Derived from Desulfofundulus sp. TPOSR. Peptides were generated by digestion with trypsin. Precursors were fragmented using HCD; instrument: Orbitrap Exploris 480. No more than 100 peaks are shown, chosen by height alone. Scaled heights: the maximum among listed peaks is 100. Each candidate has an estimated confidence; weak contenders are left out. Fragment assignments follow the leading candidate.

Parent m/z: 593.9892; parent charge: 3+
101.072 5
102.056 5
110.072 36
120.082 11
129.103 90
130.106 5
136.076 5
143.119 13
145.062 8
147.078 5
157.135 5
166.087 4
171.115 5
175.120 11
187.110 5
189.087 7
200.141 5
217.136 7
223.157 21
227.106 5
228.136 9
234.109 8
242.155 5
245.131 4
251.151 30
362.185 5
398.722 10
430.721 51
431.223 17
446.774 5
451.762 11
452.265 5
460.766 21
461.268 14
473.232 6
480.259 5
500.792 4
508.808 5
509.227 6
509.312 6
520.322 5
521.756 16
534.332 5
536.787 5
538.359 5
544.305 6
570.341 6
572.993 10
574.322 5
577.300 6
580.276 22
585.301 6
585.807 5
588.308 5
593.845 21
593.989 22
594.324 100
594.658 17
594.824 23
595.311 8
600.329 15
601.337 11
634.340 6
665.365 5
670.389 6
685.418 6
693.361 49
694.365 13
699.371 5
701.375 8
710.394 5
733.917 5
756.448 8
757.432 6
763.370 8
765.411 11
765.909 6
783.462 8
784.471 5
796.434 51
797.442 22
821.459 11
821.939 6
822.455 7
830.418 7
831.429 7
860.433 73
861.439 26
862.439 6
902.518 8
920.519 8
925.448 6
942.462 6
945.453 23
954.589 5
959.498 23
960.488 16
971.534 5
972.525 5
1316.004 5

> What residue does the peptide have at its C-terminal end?
Arginine, symbol R.

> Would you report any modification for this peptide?
Yes. Modification entry: oxidation on M11.

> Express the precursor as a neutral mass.
Using (m/z − 1.00728) × 3, the mass is 1778.946 Da.

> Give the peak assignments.
- 175.12: y1 +R
- 634.34: y5
- 763.37: y6 +E
- 860.43: y7 +P
- 430.72: y7 2+
- 959.50: y8 +V
- 480.26: y8 2+
- 544.31: y9 2+ +K
- 765.41: y13 2+
- 821.94: y14 2+ +L
- 251.15: b2 +HL
- 509.23: b4 +EE
- 580.28: b5 +A
- 693.36: b6 +L
- 821.46: b7 +K
- 920.52: b8 +V
- 460.77: b8 2+
- 570.34: y5-CH4SO
- 796.43: y7-CH4SO
- 398.72: y7-CH4SO 2+
- 942.46: y8-NH3
- 362.19: b3-H2O
- 902.52: b8-H2O
- 451.76: b8-H2O 2+
- 223.16: a2
- 665.37: a6
- 588.31: parent-NH3 3+
- 593.99: parent 3+
- 227.11: int(PE)
- 101.07: immonium Q
- 102.06: immonium E
- 110.07: immonium H
- 431.22: y7 2+ isotope
- 452.27: b8-H2O 2+ isotope
- 461.27: b8 2+ isotope
- 694.37: b6 isotope
- 765.91: y13 2+ isotope
- 797.44: y7-CH4SO isotope
- 822.46: b7 isotope
- 861.44: y7 isotope
- 862.44: y7 2nd isotope

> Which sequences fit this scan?
HLEEALKVPEM[Oxidation]IQAR - almost certain, 99%